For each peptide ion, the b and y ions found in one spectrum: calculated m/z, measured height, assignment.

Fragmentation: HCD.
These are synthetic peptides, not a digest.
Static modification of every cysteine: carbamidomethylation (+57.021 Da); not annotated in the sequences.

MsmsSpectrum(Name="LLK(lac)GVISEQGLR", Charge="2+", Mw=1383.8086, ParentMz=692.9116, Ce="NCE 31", m_z=[175.119, 227.175, 288.203, 345.182, 345.224, 427.292, 451.259, 473.283, 484.313, 549.314, 579.828, 583.381, 602.326, 636.370, 689.358, 802.442, 901.510, 958.532, 1097.620, 1158.648], y=[377, 219, 86, 109, 97, 317, 3, 141, 81, 9, 234, 75, 133, 35, 547, 828, 252, 1000, 33, 408], label=["y_1", "b_2", "y_2", "y_6^2", "y_3", "b_3", "y_8^2", "y_4", "b_4", "b_10^2", "y_10^2", "b_5", "y_5", "y_11^2", "y_6", "y_7", "y_8", "y_9", "b_10", "y_10"])

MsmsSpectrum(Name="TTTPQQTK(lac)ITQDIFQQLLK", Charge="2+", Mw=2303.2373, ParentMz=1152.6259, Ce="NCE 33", m_z=[147.113, 203.103, 260.197, 373.281, 501.340, 629.398, 657.320, 758.368, 776.466, 889.551, 1001.054, 1004.578, 1132.636, 1233.684, 1346.768, 1546.884, 1647.932, 1775.990], y=[253, 51, 181, 239, 283, 241, 49, 43, 389, 273, 182, 294, 202, 1000, 590, 401, 355, 130], label=["y_1", "b_2", "y_2", "y_3", "y_4", "y_5", "b_6", "b_7", "y_6", "y_7", "y_16^2", "y_8", "y_9", "y_10", "y_11", "y_12", "y_13", "y_14"])

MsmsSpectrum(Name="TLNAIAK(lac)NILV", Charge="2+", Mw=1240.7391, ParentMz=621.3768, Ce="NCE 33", m_z=[118.086, 215.139, 231.170, 329.182, 392.732, 400.219, 513.303, 514.311, 584.340, 784.456, 898.499, 1011.583], y=[116, 793, 1000, 619, 159, 997, 371, 147, 318, 298, 452, 341], label=["y_1", "b_2", "y_2", "b_3", "b_7^2", "b_4", "b_5", "y_9^2", "b_6", "b_7", "b_8", "b_9"])